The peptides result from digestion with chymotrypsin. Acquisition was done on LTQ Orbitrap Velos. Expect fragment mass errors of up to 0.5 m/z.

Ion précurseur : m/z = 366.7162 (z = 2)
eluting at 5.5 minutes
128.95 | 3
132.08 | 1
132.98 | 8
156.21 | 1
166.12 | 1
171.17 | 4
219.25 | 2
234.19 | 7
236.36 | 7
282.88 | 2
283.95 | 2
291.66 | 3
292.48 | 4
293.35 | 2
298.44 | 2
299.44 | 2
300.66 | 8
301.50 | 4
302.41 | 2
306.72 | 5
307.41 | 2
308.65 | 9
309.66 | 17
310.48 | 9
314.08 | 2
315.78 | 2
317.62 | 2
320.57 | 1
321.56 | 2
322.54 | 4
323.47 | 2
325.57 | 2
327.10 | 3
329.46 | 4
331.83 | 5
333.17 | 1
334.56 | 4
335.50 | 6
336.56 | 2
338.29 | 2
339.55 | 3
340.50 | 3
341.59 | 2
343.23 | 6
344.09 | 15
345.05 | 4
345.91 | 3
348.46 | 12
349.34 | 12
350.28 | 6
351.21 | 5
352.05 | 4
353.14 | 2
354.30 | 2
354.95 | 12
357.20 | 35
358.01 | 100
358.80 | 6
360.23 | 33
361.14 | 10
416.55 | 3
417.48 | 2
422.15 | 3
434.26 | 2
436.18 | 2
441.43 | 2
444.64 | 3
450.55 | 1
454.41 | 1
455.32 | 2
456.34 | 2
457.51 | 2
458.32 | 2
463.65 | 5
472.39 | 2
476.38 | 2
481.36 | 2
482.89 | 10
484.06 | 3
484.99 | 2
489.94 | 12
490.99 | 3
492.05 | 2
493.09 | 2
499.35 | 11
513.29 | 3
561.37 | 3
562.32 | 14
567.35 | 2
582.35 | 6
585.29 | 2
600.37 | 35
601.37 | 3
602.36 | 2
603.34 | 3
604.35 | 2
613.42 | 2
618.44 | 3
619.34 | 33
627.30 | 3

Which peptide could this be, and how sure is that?
LGKTVTN (confidence 0.99)

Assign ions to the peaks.
132.98 y1+ +N | 234.19 y2+ +T | 562.32 y5+ +KTV | 619.34 y6+ +G | 171.17 b2+ +LG | 499.35 b5+ +KTV | 600.37 b6+ +T | 300.66 b6++ | 582.35 b6-H2O+ | 358.01 prec-H2O++